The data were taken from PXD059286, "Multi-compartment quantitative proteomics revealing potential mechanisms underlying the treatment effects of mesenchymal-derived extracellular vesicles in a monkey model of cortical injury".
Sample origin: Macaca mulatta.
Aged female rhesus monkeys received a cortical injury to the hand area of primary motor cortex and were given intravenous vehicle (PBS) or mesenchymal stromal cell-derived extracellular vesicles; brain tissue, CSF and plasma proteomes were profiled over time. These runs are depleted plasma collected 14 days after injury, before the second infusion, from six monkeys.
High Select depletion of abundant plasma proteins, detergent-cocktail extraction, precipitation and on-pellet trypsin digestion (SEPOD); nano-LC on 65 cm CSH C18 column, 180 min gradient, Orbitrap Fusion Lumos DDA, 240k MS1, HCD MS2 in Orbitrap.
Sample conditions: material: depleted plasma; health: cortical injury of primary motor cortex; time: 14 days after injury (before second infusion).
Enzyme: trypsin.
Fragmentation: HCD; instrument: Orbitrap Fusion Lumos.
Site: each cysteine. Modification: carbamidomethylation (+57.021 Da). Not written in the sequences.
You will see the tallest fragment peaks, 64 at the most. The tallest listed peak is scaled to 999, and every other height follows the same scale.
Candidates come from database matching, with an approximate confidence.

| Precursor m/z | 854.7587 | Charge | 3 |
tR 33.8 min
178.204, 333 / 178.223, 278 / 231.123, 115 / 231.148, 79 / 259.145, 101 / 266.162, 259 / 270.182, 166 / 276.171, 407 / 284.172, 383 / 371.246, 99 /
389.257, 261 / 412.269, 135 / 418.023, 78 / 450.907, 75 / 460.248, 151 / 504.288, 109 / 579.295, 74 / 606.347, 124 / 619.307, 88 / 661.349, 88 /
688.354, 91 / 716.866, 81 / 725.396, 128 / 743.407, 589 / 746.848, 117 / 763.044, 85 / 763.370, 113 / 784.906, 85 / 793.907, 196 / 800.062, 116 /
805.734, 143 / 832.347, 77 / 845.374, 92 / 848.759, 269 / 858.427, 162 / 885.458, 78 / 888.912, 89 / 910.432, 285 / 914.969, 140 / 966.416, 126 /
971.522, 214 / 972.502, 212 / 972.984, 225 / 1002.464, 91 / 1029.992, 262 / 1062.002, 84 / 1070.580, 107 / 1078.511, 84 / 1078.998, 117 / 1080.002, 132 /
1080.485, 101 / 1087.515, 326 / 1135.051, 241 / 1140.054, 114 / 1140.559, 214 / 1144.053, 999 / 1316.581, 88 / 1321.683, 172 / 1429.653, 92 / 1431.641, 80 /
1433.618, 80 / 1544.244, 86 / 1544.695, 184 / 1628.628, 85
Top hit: FKLDDDLEHQGGHVLDHGHKHK
Estimated probability: 99%
Molecular formula: C112H168N36O34; Backbone bonds with an ion: 15 of 21; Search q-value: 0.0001; Organism: Macaca mulatta; Residues whose order the peaks leave open: L7-E8, H9-Q10, G11-H13, G18-H19, H21-K22
Fragment ions: 259.145 (b2-NH3) | 266.162 (y2-H2O) | 276.171 (b2) | 284.172 (y2) | 371.246 (b3-H2O) | 389.257 (b3) | 412.269 (y3) | 504.288 (b4) | 606.347 (y5) | 619.307 (b5) | 661.349 (y12++) | 716.866 (y13-NH3++) | 743.407 (y6) | 746.848 (b13++) | 784.906 (y14-H2O++) | 793.907 (y14++) | 805.734 (y21+++) | 848.759 (prec-H2O+++) | 858.427 (y7) | 910.432 (b16++) | 914.969 (y16++) | 971.522 (y8) | 972.502 (y17++) | 1029.992 (y18++) | 1070.580 (y9) | 1078.511 (y19-H2O++) | 1078.998 (y19-NH3++) | 1087.515 (y19++) | 1135.051 (y20-H2O++) | 1140.054 (b20++) | 1140.559 (b20++ iso1) | 1144.053 (y20++) | 1321.683 (y12)